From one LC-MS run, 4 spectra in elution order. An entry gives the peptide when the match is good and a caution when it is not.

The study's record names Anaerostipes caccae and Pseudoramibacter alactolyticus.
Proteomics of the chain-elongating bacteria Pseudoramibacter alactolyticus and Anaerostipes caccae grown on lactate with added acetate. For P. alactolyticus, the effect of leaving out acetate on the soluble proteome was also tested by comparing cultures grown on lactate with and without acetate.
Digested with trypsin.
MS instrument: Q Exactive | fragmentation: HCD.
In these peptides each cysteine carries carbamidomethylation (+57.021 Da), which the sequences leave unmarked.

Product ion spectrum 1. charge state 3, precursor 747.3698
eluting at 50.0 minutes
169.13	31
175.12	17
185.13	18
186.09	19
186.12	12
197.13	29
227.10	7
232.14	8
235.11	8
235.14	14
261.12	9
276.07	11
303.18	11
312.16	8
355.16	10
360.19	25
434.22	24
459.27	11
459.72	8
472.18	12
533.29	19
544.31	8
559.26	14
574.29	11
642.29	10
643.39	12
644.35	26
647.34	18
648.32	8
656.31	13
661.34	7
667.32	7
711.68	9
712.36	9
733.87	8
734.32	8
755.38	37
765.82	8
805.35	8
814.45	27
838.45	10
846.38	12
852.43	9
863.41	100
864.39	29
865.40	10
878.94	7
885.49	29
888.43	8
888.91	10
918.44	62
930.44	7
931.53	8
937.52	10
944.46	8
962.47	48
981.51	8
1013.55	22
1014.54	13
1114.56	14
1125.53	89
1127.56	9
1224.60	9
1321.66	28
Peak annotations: 175.12 y1, 232.14 y2, 303.18 y3, 434.22 y4, 533.29 y5, 647.34 y6, 863.41 y8, 962.47 y9, 1125.53 y10, 1224.60 y11, 1321.66 y12, 185.13 b2, 656.31 b6, 755.38 b7, 918.44 b8, 1114.56 b10, 846.38 y8-NH3, 944.46 y9-H2O, 169.13 int(PV-CO), 197.13 int(PV), 261.12 int(YP), 276.07 int(CD), 312.16 int(DPV), 360.19 int(PVY), 472.18 int(VCDP), 574.29 int(PVYVD)
Possible identities:
* IAVCDPVYPVYVDTNVMAGR at M+1: 0.99
Matched intensity: 60% | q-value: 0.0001 | Protein: LL-diaminopimelate aminotransferase (dapL, B0M8Z2) | Precursor neutral mass: 2239.088 Da (M+1 peak) | Order not fixed by the main ion series: I1-A2, V3-P6, D13-T14

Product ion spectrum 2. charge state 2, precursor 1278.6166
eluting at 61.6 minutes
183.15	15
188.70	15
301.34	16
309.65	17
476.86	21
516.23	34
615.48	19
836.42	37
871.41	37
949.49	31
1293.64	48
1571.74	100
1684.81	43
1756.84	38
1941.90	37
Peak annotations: 836.42 y8, 949.49 y9, 1293.64 y13, 1571.74 y15, 1684.81 y16, 516.23 b5, 871.41 b9
Possible identities:
* AEVTDVANAIYDGTDAIMLSGETAK at M+1: 0.90
Matched intensity: 65% | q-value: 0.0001 | Protein: Pyruvate kinase (pyk, B0M9Z8) | Precursor neutral mass: 2555.219 Da (M+1 peak) | Order not fixed by the main ion series: A1-D5, V6-A9, Y11-D12, G13-A16, M18-K25

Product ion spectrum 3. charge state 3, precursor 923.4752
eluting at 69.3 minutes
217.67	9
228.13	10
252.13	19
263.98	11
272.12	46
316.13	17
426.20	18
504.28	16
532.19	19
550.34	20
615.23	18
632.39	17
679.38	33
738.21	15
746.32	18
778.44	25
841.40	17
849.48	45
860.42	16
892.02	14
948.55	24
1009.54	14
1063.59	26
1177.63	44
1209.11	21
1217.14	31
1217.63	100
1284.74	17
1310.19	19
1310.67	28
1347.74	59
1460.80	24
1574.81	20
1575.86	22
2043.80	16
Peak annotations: 550.34 y5, 679.38 y6, 778.44 y7, 849.48 y8, 948.55 y9, 1063.59 y10, 1177.63 y11, 1347.74 y13, 1460.80 y14, 1217.14 y23++, 892.02 y17-H2O++, 316.13 b3-H2O, 228.13 int(LN), 532.19 int(PGMMD)
Possible identities:
* VSM[Oxidation]PGMMDTILNLGLNDVAVEGFAKK at M+2: 0.45
* VSM[Oxidation]PGMMDTILN[Deamidated]LGLNDVAVEGFAKK at M+1: 0.40
Protein: Pyruvate, phosphate dikinase (ppdK, B0MAG9) | Precursor neutral mass: 2767.404 Da (M+2 peak)

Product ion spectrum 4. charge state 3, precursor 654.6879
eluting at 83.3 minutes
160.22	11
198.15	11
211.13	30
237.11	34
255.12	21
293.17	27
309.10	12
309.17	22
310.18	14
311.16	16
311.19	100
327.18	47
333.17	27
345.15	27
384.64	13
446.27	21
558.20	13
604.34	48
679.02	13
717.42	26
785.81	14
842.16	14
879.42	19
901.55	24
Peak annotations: 446.27 y4, 604.34 y6, 717.42 y7, 901.55 y9
Possible identities:
* DGPSAGITM[Oxidation]TLALISAITGR at M+1: 0.55
* DGP[Oxidation]SAGITMTLALISAITGR at M+1: 0.05
Precursor neutral mass: 1961.042 Da (M+1 peak)